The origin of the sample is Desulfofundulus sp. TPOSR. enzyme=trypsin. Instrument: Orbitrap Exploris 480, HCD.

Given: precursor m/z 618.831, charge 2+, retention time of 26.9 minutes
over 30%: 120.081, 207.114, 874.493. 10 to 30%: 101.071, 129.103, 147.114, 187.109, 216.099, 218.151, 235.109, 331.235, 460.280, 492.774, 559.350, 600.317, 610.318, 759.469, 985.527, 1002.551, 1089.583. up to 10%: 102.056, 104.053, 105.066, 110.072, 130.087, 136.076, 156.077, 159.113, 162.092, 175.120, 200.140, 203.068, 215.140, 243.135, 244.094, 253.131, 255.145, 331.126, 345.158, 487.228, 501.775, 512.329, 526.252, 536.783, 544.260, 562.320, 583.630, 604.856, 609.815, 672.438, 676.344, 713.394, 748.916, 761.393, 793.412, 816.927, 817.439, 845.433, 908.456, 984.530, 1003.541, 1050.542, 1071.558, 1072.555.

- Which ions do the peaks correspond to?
  120.08 -> Imm-F, 874.49 -> y8, 207.11 -> a2, 129.10 -> y1-H2O, 1089.58 -> y10, 101.07 -> Imm-Q, 759.47 -> y7, 492.77 -> y9-H2O^2, 460.28 -> y4, 559.35 -> y5, 1002.55 -> y9, 218.15 -> y2, 985.53 -> y9-NH3, 235.11 -> b2, 610.32 -> precursor-NH3^2, 331.24 -> y3, 216.10 -> int. SQ, 147.11 -> y1, 672.44 -> y6, 200.14 -> y2-H2O, 331.13 -> int. SQD, 215.14 -> int. EI-CO, 501.78 -> y9^2, 1072.56 -> y10-NH3, 130.09 -> y1-NH3, 345.16 -> b3-H2O, 244.09 -> int. QD, 243.14 -> int. EI, 609.82 -> precursor-H2O^2, 984.53 -> y9-H2O, 102.06 -> Imm-E, 536.78 -> y10-NH3^2, 1071.56 -> y10-H2O, 203.07 -> int. DS

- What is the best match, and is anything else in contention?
  #1 FSQDSLVEIAK 99%

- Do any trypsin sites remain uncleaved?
  No.

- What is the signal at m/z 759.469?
  The ion at m/z 759.469 is y7, corresponding to the last 7 residues (SLVEIAK), charge 1+.